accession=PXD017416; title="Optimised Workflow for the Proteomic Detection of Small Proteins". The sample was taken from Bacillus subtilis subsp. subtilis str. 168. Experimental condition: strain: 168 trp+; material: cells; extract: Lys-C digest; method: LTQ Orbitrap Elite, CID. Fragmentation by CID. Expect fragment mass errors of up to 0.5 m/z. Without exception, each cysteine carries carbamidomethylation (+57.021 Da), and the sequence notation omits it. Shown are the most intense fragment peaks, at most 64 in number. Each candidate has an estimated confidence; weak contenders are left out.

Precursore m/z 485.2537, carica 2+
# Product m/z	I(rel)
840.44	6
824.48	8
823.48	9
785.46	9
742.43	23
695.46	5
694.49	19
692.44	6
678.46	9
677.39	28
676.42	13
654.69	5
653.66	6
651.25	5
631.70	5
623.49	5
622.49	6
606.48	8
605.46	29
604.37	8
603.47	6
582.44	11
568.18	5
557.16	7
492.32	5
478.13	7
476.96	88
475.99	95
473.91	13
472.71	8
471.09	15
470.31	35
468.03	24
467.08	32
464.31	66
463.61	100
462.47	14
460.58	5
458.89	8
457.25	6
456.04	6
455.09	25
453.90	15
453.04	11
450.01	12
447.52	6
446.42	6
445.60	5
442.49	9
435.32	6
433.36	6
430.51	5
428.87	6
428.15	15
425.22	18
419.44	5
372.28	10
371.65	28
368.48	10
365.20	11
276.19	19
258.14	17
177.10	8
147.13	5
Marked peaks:
- y1 +K, 147.13
- y2 +E, 276.19
- y5 +ESI, 605.46
- y6 +H, 742.43
- y6 2+, 371.65
- y7 2+ +N, 428.87
- b3 +INH, 365.20
- b6 +ESI, 694.49
- b7 +E, 823.48
- y2-H2O, 258.14
- b6-H2O, 676.42
- b6-NH3, 677.39
- y5 13C, 606.48
- b6-NH3 13C, 678.46
- b6 13C, 695.46
Proposed sequence: INHESIEK
Reliability: 0.99
Modified residues: none
Calculated monoisotopic mass: 968.4927 Da
Share of listed intensity explained: 22%
Backbone bonds with an ion: 5 of 7
Precursor neutral mass: 968.493 Da
Residues the ladder does not order: E4-I6